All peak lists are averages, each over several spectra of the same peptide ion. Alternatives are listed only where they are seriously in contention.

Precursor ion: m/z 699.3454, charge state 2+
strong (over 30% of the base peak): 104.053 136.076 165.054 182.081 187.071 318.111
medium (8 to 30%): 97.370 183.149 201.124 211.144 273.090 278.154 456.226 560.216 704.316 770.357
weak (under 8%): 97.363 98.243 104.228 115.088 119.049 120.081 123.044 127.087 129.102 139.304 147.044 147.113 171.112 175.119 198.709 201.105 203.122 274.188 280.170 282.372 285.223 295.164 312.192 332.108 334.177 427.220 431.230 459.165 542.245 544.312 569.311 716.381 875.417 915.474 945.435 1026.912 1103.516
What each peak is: 182.081 y1, 295.164 y2, 171.112 b2, 334.177 b3, 431.230 b4, 544.312 b5, 875.417 b8, 1103.516 b10, 312.192 int PIT, 332.108 int TDD, 427.220 int PITD, 459.165 int DDLD, 542.245 int PITDD, 136.076 imm(Y)
What it could be: {"LGYPITDDLDIY": 0.99}
Elemental formula: C65H96N12O22
Explained intensity: 31%
Bond coverage: 7 of 11
Residues the ladder does not order: L1-G2, T6-D8, L9-D10

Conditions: The analysed material came from Escherichia coli. For these spectra the fragmentation method was HCD.